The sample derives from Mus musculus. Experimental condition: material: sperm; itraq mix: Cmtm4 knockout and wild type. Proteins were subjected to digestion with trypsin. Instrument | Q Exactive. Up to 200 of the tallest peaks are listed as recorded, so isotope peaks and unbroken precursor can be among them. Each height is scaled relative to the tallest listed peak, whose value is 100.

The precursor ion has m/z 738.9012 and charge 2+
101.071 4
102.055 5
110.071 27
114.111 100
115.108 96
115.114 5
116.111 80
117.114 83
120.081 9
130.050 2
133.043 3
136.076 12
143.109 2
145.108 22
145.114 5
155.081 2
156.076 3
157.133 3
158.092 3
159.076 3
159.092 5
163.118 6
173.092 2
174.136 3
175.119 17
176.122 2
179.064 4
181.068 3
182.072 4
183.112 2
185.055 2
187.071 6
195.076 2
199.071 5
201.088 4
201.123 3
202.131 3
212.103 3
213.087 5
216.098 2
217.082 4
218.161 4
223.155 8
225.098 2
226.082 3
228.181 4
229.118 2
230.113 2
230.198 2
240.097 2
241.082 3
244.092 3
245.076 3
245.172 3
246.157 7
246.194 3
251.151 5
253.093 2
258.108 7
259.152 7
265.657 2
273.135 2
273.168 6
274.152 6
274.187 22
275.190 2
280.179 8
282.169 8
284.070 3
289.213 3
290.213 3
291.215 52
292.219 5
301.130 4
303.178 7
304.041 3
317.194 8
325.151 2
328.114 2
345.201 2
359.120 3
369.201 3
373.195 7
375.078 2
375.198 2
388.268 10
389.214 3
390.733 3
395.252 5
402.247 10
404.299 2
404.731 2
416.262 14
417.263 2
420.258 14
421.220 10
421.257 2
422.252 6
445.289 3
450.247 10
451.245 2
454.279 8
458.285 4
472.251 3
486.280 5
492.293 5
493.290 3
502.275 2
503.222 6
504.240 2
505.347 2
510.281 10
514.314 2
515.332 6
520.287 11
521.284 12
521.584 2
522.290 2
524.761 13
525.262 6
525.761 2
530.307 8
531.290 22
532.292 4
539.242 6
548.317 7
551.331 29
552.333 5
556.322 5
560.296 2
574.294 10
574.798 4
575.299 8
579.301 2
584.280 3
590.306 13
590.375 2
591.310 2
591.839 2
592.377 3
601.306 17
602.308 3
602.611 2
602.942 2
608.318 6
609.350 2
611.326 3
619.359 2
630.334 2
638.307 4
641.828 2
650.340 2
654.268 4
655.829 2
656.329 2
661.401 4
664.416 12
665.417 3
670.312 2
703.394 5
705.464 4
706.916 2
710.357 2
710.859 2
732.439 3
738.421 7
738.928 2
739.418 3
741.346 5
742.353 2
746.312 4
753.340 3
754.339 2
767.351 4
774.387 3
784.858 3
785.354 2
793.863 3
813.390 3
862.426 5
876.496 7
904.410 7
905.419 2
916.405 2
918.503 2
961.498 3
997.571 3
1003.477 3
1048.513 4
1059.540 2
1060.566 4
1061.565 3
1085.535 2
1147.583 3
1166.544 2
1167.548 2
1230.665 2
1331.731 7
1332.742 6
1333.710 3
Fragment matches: 291.215 y1, 454.279 y2, 551.331 y3, 664.416 y4, 876.496 y6, 259.152 b1, 373.195 b2, 486.280 b3, 601.306 b4, 813.390 b6, 274.187 y1-NH3, 584.280 b4-NH3, 345.201 a2, 458.285 a3, 328.114 internal DPD, 136.076 Y immonium, 145.108 cleaved tag, 114.111 reporter ion, 115.108 reporter ion, 115.114 reporter ion, 116.111 reporter ion, 117.114 reporter ion, 275.190 y1-NH3 13C, 292.219 y1 13C, 552.333 y3 13C, 602.308 b4 13C, 665.417 y4 13C
Top candidate: (+144.10)-NNLDPDLPYK(+144.10) [99%]
Modifications: an iTRAQ 4-plex tag on the N-terminus and an iTRAQ 4-plex tag on K10; Chemical formula: C61[13C]6H105N15[15N]2O20; Precursor error: +1.0 ppm; Bonds covered: 8 of 9; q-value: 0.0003; Neutral mass: 1475.788 Da; Residues whose order the peaks leave open: P5-D6